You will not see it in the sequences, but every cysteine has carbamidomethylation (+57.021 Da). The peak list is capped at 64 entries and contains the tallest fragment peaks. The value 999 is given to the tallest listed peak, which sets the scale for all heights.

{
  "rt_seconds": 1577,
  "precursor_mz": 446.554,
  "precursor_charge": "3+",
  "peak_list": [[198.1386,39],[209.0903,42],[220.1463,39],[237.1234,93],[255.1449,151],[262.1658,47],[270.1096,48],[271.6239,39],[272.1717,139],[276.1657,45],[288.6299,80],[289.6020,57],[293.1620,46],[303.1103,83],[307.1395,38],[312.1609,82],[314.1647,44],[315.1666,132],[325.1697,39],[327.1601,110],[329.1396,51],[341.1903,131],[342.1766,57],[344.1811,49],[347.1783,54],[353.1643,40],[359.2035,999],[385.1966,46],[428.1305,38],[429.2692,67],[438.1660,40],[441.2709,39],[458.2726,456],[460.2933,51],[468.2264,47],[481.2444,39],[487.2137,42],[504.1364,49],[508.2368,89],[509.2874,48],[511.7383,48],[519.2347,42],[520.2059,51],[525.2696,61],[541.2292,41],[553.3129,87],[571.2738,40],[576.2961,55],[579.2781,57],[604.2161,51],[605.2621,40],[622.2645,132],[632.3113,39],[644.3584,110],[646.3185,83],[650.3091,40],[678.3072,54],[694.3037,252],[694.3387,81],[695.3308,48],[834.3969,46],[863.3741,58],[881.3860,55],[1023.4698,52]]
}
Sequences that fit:
1) ADKTYDWVSPR, 0.99
Modified residues: none
Matched intensity: 49%
From protein: TonB dependent receptor (CCNA_03615, A0A0H3CDK2)
Organism: Caulobacter vibrioides
Precursor neutral mass: 1336.640 Da
Order not fixed by the main ion series: A1-D2, T4-Y5, P10-R11
Peaks accounted for: [(272.17, "y(2)"), (359.20, "y(3)"), (458.27, "y(4)"), (644.36, "y(5)"), (576.30, "y(9)^2+"), (315.17, "b(3)"), (579.28, "b(5)"), (694.30, "b(6)"), (255.14, "y(2)-NH3"), (341.19, "y(3)-H2O"), (342.18, "y(3)-NH3"), (314.16, "y(5)-NH3^2+"), (508.24, "int DKTY")]

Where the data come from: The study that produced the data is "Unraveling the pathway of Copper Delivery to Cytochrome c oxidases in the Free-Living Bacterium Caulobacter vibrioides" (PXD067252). Material from Caulobacter vibrioides NA1000 was analysed. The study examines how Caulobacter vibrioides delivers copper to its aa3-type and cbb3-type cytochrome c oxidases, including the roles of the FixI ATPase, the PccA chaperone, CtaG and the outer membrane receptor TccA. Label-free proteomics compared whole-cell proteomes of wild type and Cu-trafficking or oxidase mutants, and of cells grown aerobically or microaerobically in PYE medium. Sample conditions: strain: NA1000; material: whole cells. Cleavage enzyme: trypsin. The instrument was timsTOF Pro.